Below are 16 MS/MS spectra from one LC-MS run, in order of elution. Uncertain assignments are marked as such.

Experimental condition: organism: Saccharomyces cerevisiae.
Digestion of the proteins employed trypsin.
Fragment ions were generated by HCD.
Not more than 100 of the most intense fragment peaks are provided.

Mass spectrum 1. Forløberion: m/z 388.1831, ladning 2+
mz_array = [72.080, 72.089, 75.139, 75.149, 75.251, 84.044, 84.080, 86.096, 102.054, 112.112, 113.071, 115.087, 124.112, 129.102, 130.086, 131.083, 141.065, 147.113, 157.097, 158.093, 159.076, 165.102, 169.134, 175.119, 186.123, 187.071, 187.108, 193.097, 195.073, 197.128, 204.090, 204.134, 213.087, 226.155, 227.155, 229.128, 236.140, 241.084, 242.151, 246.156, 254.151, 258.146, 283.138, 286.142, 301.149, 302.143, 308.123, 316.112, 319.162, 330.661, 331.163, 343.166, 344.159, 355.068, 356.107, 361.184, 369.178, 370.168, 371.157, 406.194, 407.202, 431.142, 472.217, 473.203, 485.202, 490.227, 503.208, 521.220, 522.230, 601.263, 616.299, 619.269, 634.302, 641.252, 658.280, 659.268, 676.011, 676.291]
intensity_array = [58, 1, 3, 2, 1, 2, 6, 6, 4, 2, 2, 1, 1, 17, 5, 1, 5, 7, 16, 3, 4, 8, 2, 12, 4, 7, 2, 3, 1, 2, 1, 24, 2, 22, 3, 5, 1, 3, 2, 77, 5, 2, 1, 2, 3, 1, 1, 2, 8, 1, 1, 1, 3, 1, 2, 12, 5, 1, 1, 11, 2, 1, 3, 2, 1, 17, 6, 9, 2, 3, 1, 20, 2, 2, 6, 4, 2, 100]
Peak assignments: 676.291 is y6, 246.156 is y2, 72.080 is imm V, 619.269 is y5, 490.227 is y4, 129.102 is a2, 157.097 is b2, 361.184 is y3, 175.119 is y1, 187.071 is int(GE), 658.280 is y6-H2O, 229.128 is y2-NH3, 102.054 is imm E, 659.268 is y6-NH3, 159.076 is int(GE-CO), 158.093 is y1-NH3, 344.159 is y3-NH3, 601.263 is y5-H2O, 472.217 is y4-H2O, 84.044 is imm E-H2O, 286.142 is b3, 258.146 is a3, 316.112 is int(GEE), 473.203 is y4-NH3, 431.142 is int(GEED)
Assignment: VGEEDAR
How sure: very high

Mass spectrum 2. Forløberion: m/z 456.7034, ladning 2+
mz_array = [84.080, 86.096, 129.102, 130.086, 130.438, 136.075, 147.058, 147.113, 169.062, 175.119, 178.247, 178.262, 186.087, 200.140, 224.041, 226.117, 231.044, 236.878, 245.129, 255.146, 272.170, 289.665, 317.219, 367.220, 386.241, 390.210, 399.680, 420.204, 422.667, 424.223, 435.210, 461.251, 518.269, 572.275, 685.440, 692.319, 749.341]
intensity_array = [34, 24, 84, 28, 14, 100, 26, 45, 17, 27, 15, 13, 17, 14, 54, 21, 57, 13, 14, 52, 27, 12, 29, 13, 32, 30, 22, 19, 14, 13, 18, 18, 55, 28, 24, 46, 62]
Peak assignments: 136.075 is imm Y, 749.341 is y8, 518.269 is y6, 692.319 is y7, 390.210 is y4, 175.119 is y1, 461.251 is y5, 186.087 is int(GAG)
Assignment: YGC[+71.0371]GAGGTR
How sure: high

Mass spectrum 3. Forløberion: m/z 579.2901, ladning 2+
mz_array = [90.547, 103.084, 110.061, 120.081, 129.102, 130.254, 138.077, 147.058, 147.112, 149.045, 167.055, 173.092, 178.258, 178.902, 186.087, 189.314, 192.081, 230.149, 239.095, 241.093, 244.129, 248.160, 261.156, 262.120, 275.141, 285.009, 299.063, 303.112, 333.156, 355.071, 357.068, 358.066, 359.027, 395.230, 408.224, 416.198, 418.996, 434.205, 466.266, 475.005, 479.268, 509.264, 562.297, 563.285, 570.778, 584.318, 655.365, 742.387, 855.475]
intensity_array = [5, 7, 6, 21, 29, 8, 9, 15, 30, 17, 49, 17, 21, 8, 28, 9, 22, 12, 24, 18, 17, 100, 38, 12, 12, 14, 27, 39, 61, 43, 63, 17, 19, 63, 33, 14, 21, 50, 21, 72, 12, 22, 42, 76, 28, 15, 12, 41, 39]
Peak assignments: 742.387 is y7, 303.112 is b2, 855.475 is y8, 147.112 is y1, 129.102 is y1-H2O, 570.778 is p-NH3^2+, 147.058 is a1, 584.318 is y5, 416.198 is b3, 655.365 is y6
Assignment: C[+71.0371]QISAHSNVK
How sure: high

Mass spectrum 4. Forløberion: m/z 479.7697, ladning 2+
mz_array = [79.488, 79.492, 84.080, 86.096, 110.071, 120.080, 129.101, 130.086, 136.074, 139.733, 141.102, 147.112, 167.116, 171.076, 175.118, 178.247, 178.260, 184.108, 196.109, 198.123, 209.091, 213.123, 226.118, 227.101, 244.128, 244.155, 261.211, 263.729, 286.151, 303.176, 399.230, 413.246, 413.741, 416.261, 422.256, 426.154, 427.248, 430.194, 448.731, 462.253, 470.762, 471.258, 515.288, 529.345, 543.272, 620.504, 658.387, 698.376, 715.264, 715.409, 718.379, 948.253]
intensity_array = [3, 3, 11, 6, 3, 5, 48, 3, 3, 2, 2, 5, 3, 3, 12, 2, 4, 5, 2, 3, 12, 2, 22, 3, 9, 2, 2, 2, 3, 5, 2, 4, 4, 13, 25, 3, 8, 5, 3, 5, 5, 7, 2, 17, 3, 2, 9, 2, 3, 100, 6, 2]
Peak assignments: 715.409 is y6, 422.256 is y7^2+, 226.118 is b2-H2O, 529.345 is y4, 416.261 is y3, 175.118 is y1, 84.080 is imm K-NH3, 658.387 is y5, 244.128 is b2, 471.258 is p-NH3^2+, 86.096 is imm L/I, 470.762 is p-H2O^2+, 303.176 is y2, 430.194 is b4, 413.741 is y7-NH3^2+, 413.246 is y7-H2O^2+, 543.272 is b5, 286.151 is y2-NH3, 227.101 is b2-NH3, 698.376 is y6-NH3, 399.230 is y3-NH3
Assignment: DKGEILQR
How sure: very high

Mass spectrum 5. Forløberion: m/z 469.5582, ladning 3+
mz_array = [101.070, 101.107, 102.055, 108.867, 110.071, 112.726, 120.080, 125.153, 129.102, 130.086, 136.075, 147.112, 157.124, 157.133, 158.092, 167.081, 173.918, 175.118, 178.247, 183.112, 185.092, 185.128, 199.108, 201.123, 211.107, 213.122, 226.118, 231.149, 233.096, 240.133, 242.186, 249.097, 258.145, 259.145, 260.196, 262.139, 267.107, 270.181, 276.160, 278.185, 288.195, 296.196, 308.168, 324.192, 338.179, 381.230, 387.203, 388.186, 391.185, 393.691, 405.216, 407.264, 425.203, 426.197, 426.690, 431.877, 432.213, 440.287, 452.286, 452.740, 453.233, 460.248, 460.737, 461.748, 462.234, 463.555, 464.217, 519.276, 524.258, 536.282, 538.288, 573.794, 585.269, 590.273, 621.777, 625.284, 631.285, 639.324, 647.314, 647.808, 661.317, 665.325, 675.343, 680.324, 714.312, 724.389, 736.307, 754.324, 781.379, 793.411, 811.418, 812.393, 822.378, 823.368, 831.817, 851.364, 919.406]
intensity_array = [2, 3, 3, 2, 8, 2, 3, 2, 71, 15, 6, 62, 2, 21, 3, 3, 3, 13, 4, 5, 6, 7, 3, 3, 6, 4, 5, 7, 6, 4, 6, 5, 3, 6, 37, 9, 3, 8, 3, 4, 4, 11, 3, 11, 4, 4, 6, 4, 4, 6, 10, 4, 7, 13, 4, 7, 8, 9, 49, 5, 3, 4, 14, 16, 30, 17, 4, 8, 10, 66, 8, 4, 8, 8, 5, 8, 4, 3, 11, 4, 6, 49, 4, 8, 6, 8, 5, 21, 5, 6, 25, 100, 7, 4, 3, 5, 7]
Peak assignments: 129.102 is y1-H2O, 147.112 is y1, 463.555 is p-H2O^3+, 130.086 is y1-NH3, 426.197 is b7-H2O^2+, 524.258 is y8^2+, 262.139 is y2, 538.288 is y4, 110.071 is imm H, 585.269 is b5-H2O, 425.203 is y3, 919.406 is y7, 233.096 is a2, 393.691 is y6-H2O^2+, 136.075 is imm Y, 714.312 is b6-H2O, 851.364 is b7-H2O, 621.777 is b10-H2O^2+, 675.343 is y5, 573.794 is y9^2+, 426.690 is b7-NH3^2+, 338.179 is y5^2+, 639.324 is y10^2+, 101.107 is imm K, 102.055 is a1
Assignment: EMVKDEHIYDK
How sure: very high

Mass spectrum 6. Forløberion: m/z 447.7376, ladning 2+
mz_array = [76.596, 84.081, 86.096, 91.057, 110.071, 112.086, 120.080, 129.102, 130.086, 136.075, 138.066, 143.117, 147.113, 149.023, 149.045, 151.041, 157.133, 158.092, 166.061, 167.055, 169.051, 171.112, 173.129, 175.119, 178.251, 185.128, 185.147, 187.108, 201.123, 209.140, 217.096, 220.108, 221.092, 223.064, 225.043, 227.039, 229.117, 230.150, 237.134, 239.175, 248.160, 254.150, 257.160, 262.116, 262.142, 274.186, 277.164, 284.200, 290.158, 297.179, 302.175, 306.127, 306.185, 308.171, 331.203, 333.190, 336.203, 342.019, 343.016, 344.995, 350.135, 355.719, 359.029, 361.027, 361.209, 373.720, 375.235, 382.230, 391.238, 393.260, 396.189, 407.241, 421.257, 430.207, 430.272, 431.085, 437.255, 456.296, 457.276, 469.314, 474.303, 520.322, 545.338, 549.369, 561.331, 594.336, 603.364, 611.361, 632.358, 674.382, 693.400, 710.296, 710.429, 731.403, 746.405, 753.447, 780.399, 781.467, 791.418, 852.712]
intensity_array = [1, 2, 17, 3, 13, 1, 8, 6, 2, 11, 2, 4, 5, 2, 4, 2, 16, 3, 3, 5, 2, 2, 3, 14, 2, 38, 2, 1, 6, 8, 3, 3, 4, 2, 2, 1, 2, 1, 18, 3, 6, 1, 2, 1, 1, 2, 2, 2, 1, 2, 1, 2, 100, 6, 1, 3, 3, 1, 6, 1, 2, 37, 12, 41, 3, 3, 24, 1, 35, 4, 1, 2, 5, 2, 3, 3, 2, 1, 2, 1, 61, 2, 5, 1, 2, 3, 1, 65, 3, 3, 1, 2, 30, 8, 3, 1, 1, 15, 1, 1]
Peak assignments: 86.096 is imm L/I, 175.119 is y1, 136.075 is imm Y, 731.403 is y7, 545.338 is y5, 221.092 is b2, 333.190 is y3, 674.382 is y6, 158.092 is y1-NH3, 350.135 is b3, 112.086 is imm R-NH3
Assignment: YGEVISAR
How sure: high

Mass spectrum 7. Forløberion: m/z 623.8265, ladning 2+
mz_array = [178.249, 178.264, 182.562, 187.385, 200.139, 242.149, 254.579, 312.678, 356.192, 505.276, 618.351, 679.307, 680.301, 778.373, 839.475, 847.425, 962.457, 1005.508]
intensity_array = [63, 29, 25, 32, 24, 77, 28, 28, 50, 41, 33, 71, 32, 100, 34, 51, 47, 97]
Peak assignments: 778.373 is y7, 1005.508 is y9, 242.149 is b2, 679.307 is y6, 356.192 is b3
Assignment: IQNIVGSC[+71.0371]DVK
How sure: high

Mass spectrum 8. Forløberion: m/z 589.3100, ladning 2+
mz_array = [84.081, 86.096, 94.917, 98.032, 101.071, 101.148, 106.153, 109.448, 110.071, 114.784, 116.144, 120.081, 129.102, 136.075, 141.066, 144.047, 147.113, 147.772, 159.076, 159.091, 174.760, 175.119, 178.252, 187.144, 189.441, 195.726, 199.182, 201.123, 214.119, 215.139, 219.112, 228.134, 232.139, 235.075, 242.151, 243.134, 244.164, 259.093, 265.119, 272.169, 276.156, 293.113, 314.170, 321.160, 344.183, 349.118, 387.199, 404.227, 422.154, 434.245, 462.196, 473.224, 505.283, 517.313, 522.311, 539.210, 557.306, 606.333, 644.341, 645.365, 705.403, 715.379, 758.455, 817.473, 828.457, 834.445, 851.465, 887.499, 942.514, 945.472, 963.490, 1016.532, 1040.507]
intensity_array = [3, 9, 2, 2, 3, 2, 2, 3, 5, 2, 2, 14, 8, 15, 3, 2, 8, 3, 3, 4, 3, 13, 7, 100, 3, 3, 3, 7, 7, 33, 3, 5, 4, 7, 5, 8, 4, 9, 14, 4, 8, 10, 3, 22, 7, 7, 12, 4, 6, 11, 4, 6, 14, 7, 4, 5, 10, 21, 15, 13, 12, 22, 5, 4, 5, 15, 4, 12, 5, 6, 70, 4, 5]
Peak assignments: 187.144 is a2, 963.490 is y8, 215.139 is b2, 321.160 is y2, 606.333 is y5, 834.445 is y7, 505.283 is y4, 705.403 is y6, 434.245 is y3, 86.096 is imm L/I, 259.093 is int(EE), 129.102 is y1-H2O, 147.113 is y1, 243.134 is int(IE), 344.183 is b3, 201.123 is int(VT), 945.472 is y8-H2O, 473.224 is b4, 84.081 is imm K-NH3
Assignment: TIEEVTALC[+71.0371]K
How sure: high

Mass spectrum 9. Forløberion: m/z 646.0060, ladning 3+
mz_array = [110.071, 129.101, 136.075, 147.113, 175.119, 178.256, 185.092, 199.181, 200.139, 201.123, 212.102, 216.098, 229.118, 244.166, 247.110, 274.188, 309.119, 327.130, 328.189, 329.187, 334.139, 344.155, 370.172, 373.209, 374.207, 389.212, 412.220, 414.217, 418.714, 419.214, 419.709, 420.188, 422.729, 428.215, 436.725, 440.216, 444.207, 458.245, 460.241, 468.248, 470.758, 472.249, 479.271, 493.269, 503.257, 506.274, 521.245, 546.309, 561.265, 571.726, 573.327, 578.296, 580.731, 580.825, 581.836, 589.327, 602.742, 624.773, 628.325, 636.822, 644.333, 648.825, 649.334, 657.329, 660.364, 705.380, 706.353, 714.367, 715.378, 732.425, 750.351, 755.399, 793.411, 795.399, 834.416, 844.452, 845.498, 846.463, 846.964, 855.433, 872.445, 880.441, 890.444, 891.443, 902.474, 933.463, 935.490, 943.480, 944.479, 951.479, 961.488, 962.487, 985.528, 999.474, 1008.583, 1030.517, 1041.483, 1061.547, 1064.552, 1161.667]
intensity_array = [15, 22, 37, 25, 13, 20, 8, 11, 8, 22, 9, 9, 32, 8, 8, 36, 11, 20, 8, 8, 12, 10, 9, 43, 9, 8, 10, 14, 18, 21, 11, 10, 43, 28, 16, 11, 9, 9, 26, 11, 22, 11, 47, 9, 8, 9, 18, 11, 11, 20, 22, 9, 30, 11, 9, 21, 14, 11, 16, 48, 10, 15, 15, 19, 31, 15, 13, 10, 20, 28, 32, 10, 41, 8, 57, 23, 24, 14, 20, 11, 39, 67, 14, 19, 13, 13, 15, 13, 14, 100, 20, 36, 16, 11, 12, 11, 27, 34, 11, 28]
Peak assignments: 951.479 is y9, 880.441 is y8, 373.209 is y3, 793.411 is y7, 872.445 is b8, 136.075 is imm Y, 428.215 is b8-NH3^2+, 460.241 is y4, 147.113 is y1, 844.452 is a8, 129.101 is y1-H2O, 573.327 is y5, 589.327 is y11^2+, 436.725 is b8^2+, 985.528 is b9, 933.463 is y9-H2O, 1064.552 is y10, 216.098 is int(ASG), 493.269 is b9^2+
Assignment: KGSKEDNLIASGYLSPEK
How sure: very high

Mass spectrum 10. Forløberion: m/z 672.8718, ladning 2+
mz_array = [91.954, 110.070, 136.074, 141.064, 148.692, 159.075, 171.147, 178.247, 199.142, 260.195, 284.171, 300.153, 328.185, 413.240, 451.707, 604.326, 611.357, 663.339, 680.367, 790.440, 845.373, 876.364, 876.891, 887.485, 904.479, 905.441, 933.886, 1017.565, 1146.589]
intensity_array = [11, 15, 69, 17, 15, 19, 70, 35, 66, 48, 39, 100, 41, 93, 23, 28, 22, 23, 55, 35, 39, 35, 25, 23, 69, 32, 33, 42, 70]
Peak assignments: 171.147 is a2, 1146.589 is y10, 904.479 is y8, 199.142 is b2, 1017.565 is y9, 328.185 is b3, 790.440 is y7, 604.326 is y5
Assignment: VVELNSVNEITK
How sure: high

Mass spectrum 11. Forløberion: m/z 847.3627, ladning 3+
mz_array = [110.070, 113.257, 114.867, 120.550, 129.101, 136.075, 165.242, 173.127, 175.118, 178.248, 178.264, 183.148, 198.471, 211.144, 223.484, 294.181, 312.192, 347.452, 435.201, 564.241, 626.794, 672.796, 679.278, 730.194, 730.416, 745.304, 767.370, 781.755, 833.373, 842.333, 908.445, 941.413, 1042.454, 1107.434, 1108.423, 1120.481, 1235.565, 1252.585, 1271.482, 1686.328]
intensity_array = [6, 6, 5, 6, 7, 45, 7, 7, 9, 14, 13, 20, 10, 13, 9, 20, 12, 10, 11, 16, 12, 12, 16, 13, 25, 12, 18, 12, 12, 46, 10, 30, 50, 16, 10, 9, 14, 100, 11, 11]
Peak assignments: 1252.585 is y10, 1042.454 is y8, 842.333 is y6, 136.075 is imm Y, 941.413 is y7, 183.148 is int(PL-CO), 294.181 is int(PLT-H2O), 564.241 is y4, 679.278 is y5, 1107.434 is b10-H2O, 1235.565 is y10-NH3, 211.144 is int(PL), 626.794 is y10^2+, 312.192 is int(PLT), 435.201 is y3, 1271.482 is b11-NH3, 1108.423 is b10-NH3, 129.101 is y1-H2O
Assignment: TNQQM[+15.9949]NTSM[+15.9949]GYPLTVYDEC[+71.0371]NK
How sure: high

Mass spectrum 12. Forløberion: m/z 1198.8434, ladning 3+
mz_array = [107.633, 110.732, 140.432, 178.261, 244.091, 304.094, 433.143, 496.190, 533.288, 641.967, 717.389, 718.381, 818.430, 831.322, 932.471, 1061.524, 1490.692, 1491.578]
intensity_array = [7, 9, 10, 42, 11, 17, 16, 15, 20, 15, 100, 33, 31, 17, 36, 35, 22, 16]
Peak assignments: 717.389 is y7, 932.471 is y9, 1061.524 is y10, 818.430 is y8, 1490.692 is y14, 304.094 is int(C[+71.0371]E), 244.091 is int(NE)
Assignment: VAC[+71.0371]EEIDVDDELNNEDETGENEENTPSSSAIR
How sure: low

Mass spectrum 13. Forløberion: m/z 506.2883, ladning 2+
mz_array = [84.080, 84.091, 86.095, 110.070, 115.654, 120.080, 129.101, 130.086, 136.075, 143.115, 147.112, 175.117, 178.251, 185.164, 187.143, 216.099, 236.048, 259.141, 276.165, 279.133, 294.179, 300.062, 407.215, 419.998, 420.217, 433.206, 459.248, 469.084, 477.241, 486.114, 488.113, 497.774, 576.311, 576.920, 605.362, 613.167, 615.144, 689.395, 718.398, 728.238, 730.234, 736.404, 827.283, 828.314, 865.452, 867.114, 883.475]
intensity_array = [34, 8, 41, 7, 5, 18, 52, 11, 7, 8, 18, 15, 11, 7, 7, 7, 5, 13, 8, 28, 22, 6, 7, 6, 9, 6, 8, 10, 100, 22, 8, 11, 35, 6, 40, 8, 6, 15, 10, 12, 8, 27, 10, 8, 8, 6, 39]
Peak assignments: 129.101 is y1-H2O, 86.095 is imm L/I, 605.362 is y5, 883.475 is y7, 84.080 is imm K-NH3, 736.404 is y6, 294.179 is y2, 147.112 is y1, 120.080 is imm F, 259.141 is b2-NH3, 497.774 is p-NH3^2+, 130.086 is y1-NH3, 718.398 is b6, 276.165 is b2, 865.452 is b7, 407.215 is b3
Assignment: KFMPTLFK
How sure: very high

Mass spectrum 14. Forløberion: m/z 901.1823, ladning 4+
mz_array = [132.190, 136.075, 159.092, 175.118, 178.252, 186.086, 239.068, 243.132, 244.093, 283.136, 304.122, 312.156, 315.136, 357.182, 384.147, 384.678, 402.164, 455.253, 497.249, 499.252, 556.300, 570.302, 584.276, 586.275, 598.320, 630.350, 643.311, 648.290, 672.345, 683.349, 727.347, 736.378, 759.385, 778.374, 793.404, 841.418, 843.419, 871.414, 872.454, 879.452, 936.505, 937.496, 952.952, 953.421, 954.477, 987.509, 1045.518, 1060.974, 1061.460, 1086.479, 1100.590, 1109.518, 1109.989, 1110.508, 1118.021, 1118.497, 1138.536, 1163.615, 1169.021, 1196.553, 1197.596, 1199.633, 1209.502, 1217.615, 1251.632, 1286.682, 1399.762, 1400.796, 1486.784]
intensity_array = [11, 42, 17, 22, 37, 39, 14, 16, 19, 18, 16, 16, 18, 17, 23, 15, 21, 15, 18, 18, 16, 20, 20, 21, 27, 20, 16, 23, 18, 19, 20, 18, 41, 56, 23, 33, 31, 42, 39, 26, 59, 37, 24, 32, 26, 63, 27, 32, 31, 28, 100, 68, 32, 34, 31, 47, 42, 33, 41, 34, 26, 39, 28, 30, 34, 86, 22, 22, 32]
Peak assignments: 1109.518 is y8, 871.414 is y14^2+, 136.075 is imm Y, 1196.553 is y9, 841.418 is b7, 1060.974 is y17^2+, 1118.021 is y18^2+, 598.320 is b5, 1045.518 is y8-CH4SO, 954.477 is b8, 952.952 is y15^2+, 648.290 is y4, 175.118 is y1, 499.252 is b4, 243.132 is b2
Assignment: LEQQVNELVNSINSEYGNLNFSPVQHYYM[+15.9949]R
How sure: high

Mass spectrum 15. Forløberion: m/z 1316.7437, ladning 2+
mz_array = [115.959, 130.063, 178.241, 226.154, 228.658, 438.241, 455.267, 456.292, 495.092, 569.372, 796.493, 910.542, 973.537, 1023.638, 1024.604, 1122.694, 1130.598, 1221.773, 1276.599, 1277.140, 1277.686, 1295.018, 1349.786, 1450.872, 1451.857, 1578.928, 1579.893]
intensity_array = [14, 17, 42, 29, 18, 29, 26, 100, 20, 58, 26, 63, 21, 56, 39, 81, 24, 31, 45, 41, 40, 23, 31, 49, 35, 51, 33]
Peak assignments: 456.292 is y4, 1122.694 is y11, 910.542 is y9, 569.372 is y5, 1023.638 is y10, 1578.928 is y15, 1450.872 is y14, 1221.773 is y12, 438.241 is b5-NH3, 455.267 is b5, 796.493 is y8
Assignment: AVGNIVTGNDLQTQVVINAGVLPALR
How sure: high

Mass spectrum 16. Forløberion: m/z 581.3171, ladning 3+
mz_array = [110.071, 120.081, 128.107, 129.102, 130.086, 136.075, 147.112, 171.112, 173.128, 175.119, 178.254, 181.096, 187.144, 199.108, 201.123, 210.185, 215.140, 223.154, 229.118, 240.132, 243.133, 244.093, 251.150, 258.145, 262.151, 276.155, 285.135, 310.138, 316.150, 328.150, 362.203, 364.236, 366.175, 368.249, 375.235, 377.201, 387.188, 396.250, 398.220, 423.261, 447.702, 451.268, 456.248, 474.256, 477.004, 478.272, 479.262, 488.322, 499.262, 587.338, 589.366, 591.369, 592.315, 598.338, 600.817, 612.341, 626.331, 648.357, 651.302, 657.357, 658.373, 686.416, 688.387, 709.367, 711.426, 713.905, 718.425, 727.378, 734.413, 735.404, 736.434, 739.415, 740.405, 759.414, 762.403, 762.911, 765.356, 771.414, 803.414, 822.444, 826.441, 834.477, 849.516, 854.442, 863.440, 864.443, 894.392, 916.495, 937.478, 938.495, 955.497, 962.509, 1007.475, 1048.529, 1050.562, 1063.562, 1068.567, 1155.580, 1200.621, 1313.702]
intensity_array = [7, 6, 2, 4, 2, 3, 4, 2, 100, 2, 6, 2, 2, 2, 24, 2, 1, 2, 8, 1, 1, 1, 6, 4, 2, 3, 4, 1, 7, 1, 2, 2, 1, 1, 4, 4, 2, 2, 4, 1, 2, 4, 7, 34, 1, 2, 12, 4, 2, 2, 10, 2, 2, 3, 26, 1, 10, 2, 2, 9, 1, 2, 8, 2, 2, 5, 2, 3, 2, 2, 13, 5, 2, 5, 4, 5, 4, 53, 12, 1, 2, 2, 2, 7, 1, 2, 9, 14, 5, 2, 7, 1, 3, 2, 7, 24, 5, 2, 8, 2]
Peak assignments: 173.128 is a2, 771.414 is y13^2+, 474.256 is y4, 600.817 is y10^2+, 201.123 is b2, 1063.562 is y9, 916.495 is y8, 479.262 is int(DILH), 803.414 is y7, 657.357 is y11^2+, 229.118 is y4-NH3^2+, 688.387 is y6, 1200.621 is y10, 316.150 is b3, 110.071 is imm H, 456.248 is y4-H2O, 251.150 is int(LH), 120.081 is imm F, 713.905 is y12^2+, 762.911 is y13-NH3^2+, 258.145 is y2-H2O, 762.403 is y13-H2O^2+, 147.112 is y1, 285.135 is int(HF), 129.102 is y1-H2O, 377.201 is y3, 398.220 is int(LHF), 276.155 is y2, 181.096 is int(PT-H2O), 826.441 is b7, 130.086 is y1-NH3, 171.112 is int(PT-CO), 587.338 is y5, 364.236 is int(ILH), 187.144 is int(TL-CO), 199.108 is int(PT), 1313.702 is y11, 223.154 is int(LH-CO), 648.357 is y11-H2O^2+, 310.138 is int(PTE-H2O), 215.140 is int(TL), 328.150 is int(PTE)
Assignment: SIDILHFIDTLPTEK
How sure: very high